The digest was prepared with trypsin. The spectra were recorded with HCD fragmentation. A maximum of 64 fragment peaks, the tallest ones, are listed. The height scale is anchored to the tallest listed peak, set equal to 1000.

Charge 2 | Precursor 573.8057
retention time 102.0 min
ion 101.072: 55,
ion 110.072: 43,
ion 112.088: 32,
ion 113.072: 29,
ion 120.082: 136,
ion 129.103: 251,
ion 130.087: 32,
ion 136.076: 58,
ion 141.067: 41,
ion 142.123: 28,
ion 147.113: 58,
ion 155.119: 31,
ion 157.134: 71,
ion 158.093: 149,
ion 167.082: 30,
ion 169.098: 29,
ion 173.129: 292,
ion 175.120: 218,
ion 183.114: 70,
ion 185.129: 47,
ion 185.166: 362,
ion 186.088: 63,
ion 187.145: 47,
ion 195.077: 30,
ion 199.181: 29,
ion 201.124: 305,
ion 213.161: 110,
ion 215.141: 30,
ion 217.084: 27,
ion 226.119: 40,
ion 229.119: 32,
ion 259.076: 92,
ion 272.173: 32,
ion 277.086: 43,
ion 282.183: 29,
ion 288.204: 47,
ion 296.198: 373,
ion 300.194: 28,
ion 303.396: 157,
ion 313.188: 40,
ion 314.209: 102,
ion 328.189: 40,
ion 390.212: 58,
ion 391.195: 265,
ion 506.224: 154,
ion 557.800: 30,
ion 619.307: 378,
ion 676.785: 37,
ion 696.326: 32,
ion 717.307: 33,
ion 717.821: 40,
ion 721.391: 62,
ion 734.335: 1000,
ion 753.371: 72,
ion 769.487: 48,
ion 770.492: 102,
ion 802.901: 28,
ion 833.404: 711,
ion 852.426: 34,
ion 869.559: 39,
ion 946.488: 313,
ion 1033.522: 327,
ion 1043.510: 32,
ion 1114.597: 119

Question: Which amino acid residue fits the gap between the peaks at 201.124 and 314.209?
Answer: It works out to 113.085, which fits leucine or isoleucine (L/I) (residue mass 113.084).

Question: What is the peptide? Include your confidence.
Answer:
* LSLVDLDSER, very high

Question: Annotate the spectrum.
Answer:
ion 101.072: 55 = ?,
ion 110.072: 43 = ?,
ion 112.088: 32 = imm. R-17,
ion 113.072: 29 = ?,
ion 120.082: 136 = ?,
ion 129.103: 251 = ?,
ion 130.087: 32 = ?,
ion 136.076: 58 = ?,
ion 141.067: 41 = ?,
ion 142.123: 28 = ?,
ion 147.113: 58 = ?,
ion 155.119: 31 = ?,
ion 157.134: 71 = ?,
ion 158.093: 149 = y1-17,
ion 167.082: 30 = ?,
ion 169.098: 29 = ?,
ion 173.129: 292 = a2,
ion 175.120: 218 = y1,
ion 183.114: 70 = b2-18,
ion 185.129: 47 = ?,
ion 185.166: 362 = int. LV-28,
ion 186.088: 63 = ?,
ion 187.145: 47 = ?,
ion 195.077: 30 = ?,
ion 199.181: 29 = ?,
ion 201.124: 305 = b2,
ion 213.161: 110 = int. LV,
ion 215.141: 30 = ?,
ion 217.084: 27 = int. SE,
ion 226.119: 40 = ?,
ion 229.119: 32 = int. DL,
ion 259.076: 92 = ?,
ion 272.173: 32 = ?,
ion 277.086: 43 = ?,
ion 282.183: 29 = int. SLV-18,
ion 288.204: 47 = ?,
ion 296.198: 373 = b3-18,
ion 300.194: 28 = int. SLV,
ion 303.396: 157 = ?,
ion 313.188: 40 = ?,
ion 314.209: 102 = b3,
ion 328.189: 40 = int. LVD,
ion 390.212: 58 = ?,
ion 391.195: 265 = y3,
ion 506.224: 154 = y4,
ion 557.800: 30 = ?,
ion 619.307: 378 = y5,
ion 676.785: 37 = ?,
ion 696.326: 32 = ?,
ion 717.307: 33 = y6-17,
ion 717.821: 40 = ?,
ion 721.391: 62 = ?,
ion 734.335: 1000 = y6,
ion 753.371: 72 = ?,
ion 769.487: 48 = ?,
ion 770.492: 102 = ?,
ion 802.901: 28 = ?,
ion 833.404: 711 = y7,
ion 852.426: 34 = ?,
ion 869.559: 39 = ?,
ion 946.488: 313 = y8,
ion 1033.522: 327 = y9,
ion 1043.510: 32 = ?,
ion 1114.597: 119 = ?

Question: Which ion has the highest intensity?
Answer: m/z 734.335 is assigned as y6, that is, the last 6 residues (DLDSER), charge 1+.

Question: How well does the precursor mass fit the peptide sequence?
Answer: The deviation from the calculated m/z of 573.8037 is +3.5 ppm.

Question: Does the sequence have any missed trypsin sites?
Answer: No site was missed.

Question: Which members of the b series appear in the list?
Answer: b2 and b3.